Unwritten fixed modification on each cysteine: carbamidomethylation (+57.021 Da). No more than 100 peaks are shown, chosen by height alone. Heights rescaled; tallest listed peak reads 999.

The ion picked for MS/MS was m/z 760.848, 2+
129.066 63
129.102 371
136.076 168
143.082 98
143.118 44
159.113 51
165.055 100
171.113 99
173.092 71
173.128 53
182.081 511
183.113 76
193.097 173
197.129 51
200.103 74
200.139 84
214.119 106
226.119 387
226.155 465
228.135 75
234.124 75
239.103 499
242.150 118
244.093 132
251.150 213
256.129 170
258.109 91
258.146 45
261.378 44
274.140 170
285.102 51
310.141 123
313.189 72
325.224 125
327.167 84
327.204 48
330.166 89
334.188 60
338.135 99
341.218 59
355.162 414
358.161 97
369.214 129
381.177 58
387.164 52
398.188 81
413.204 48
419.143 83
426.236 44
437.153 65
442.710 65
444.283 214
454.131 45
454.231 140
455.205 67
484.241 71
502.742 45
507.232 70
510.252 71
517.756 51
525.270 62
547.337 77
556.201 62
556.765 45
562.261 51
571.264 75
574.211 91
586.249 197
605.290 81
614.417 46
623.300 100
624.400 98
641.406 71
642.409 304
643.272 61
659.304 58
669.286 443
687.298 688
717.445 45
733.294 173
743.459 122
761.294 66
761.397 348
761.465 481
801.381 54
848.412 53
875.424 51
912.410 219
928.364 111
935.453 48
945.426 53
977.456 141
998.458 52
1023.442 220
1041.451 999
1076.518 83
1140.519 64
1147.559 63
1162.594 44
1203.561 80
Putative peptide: IHM(+15.99)GMTPQEVAAGY [fairly confident]
Protein match: T-complex protein 1 subunit theta (cct-8, Q9N358); Location: 118-131; Species: Caenorhabditis elegans; Precursor neutral mass: 1519.681 Da
Marked peaks: {"136.076": "imm Y", "182.081": "y1", "200.103": "internal AAG", "239.103": "y2", "242.150": "internal VAA", "251.150": "b2", "310.141": "y3", "327.167": "internal TPQ", "334.188": "b3-CH4SO", "355.162": "internal PQE", "381.177": "y4", "398.188": "b3", "437.153": "internal M(+15.99)GMT", "454.231": "internal PQEV", "455.205": "b4", "525.270": "internal PQEVA", "586.249": "b5", "623.300": "b6-CH4SO", "659.304": "a6", "669.286": "b6-H2O", "687.298": "b6", "848.412": "b8-CH4SO", "912.410": "b8", "935.453": "y9", "977.456": "b9-CH4SO", "1023.442": "b9-H2O", "1041.451": "b9", "1076.518": "b10-CH4SO", "1140.519": "b10", "1147.559": "b11-CH4SO"}

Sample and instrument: The analysed material came from Caenorhabditis elegans. The sample: strain: syp-4::ha(ie29); gfp::cosa-1(meIs8); genotype: HA-tagged SYP-4, GFP-tagged COSA-1; material: meiotic nuclei from germline; time: young adult (48 hours after L1); medium: peptone-enriched nematode growth medium with E. coli OP50; treatment: bait: anti-HA antibody (SYP-4::HA); extract: anti-HA immunoprecipitation, in-gel digestion. Digested with chymotrypsin.